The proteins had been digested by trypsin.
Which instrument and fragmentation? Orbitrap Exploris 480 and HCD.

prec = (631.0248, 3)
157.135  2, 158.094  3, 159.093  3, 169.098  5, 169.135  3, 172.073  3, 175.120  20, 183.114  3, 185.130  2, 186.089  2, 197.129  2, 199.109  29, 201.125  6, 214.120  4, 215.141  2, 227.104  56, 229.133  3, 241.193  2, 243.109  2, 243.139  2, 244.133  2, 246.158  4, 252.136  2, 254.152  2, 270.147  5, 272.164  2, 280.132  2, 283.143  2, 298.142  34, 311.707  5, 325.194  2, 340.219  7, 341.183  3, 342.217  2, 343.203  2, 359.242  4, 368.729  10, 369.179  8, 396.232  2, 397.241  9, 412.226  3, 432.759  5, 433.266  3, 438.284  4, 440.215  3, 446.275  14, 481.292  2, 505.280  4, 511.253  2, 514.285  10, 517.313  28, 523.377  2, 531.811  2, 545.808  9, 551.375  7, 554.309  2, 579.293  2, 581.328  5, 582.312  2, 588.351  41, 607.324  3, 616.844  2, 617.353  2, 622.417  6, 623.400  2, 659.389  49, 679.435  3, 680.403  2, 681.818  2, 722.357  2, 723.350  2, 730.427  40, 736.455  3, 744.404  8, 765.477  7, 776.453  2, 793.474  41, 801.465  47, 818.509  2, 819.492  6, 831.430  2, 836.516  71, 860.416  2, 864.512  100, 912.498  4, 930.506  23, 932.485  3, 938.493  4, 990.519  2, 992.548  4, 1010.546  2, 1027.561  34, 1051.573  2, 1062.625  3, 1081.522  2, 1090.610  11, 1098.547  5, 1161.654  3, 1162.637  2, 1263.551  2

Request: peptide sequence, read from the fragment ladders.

Precursor at m/z 631.0248 and 3+, hence neutral mass 1890.053 Da.

y series, read from the C-terminus, starting from water plus a proton (19.018):
y1 175.120: +156.102 = R
y2 246.158: +71.038 = A
y3 359.242: +113.084 = L/I
y4 446.275: +87.033 = S
y5 517.313: +71.038 = A
y6 588.351: +71.038 = A
y7 659.389: +71.038 = A
y8 730.427: +71.038 = A
y9 801.465: +71.038 = A
y10 930.506: +129.041 = E
y11 1027.561: +97.055 = P
What is left from the last y ion to MH+: 863.50 = an unread stretch

Take a proton (1.007) as the start and read the b series from the N-terminus:
b ion 438.284: +437.277 = an unread stretch
b ion 551.375: +113.091 = L/I
b ion 679.435: +128.060 = a gap that may be Q, or A + G (this step gives no order)
b ion 736.455: +57.020 = G
b ion 793.474: +57.019 = G
b ion 864.512: +71.038 = A
b ion 1090.610: +226.098 = a gap that may be E + P (this step gives no order)
b ion 1161.654: +71.044 = A

Putting the steps together: (437.277 Da)L(128.060 Da)GGAPEAAAAASLAR. This is not a full sequence. Read L as L or I.

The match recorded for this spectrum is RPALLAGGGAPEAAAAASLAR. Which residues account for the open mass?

437.277: RPAL, 437.275 by calculation
128.060: AG, 128.059 by calculation
Peptide mass: 1890.044 Da (calculated).

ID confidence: confident, 99%
Fragment ions: 175.120 is y1 | 246.158 is y2 | 359.242 is y3 | 446.275 is y4 | 517.313 is y5 | 588.351 is y6 | 659.389 is y7 | 730.427 is y8 | 801.465 is y9 | 930.506 is y10 | 1027.561 is y11 | 514.285 is y11 2+ | 438.284 is b4 | 551.375 is b5 | 311.707 is b6 2+ | 679.435 is b7 | 340.219 is b7 2+ | 736.455 is b8 | 368.729 is b8 2+ | 793.474 is b9 | 397.241 is b9 2+ | 864.512 is b10 | 432.759 is b10 2+ | 1090.610 is b12 | 545.808 is b12 2+ | 1161.654 is b13 | 581.328 is b13 2+ | 616.844 is b14 2+ | 158.094 is y1-NH3 | 229.133 is y2-NH3 | 342.217 is y3-NH3 | 912.498 is y10-H2O | 505.280 is y11-H2O 2+ | 776.453 is b9-NH3 | 523.377 is a5 | 765.477 is a9 | 836.516 is a10 | 157.135 is int. AL-CO | 169.098 is int. PA | 172.073 is int. GGG | 183.114 is int. SL-H2O | 185.130 is int. AL | 186.089 is int. AGG | 199.109 is int. PE-CO | 201.125 is int. SL | 214.120 is int. AAA | 227.104 is int. PE | 243.109 is int. AGGG | 254.152 is int. ASL-H2O | 272.164 is int. ASL | 280.132 is int. APE-H2O | 283.143 is int. GGAP | 298.142 is int. APE | 369.179 is int. APEA | 440.215 is int. PEAAA | 511.253 is int. PEAAAA